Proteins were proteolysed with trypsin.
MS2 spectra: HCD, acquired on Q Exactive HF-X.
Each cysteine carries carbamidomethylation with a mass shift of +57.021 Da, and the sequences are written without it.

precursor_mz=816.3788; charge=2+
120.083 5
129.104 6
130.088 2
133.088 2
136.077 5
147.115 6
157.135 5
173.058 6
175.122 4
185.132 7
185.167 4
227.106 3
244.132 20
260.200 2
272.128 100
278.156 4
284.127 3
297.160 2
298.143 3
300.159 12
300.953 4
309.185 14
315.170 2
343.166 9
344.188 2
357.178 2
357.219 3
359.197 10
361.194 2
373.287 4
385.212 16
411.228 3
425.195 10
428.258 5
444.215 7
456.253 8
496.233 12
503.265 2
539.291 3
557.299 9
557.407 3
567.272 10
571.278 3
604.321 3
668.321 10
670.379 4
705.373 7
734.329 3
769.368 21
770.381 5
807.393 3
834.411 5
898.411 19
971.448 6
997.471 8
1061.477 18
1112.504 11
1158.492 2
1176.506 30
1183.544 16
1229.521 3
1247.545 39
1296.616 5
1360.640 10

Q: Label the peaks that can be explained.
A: 147.115 is y1, 278.156 is y2, 425.195 is y3, 496.233 is y4, 567.272 is y5, 668.321 is y6, 769.368 is y7, 898.411 is y8, 1061.477 is y9, 1176.506 is y10, 1247.545 is y11, 1360.640 is y12, 173.058 is b2, 272.128 is b3, 385.212 is b4, 456.253 is b5, 571.278 is b6, 129.104 is y1-H2O, 130.088 is y1-NH3, 361.194 is y3-CH4SO, 604.321 is y6-CH4SO, 705.373 is y7-CH4SO, 834.411 is y8-CH4SO, 1112.504 is y10-CH4SO, 1158.492 is y10-H2O, 1183.544 is y11-CH4SO, 1229.521 is y11-H2O, 244.132 is a3, 357.219 is a4, 428.258 is a5, 157.135 is int. IA-CO, 185.132 is int. IA, 300.159 is int. IAD, 136.077 is imm. Y

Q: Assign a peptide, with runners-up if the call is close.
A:
1. DGVIADYETTAAM[+15.9949]MK (0.95)

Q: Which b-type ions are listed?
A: b2, b3, b4, b5 and b6.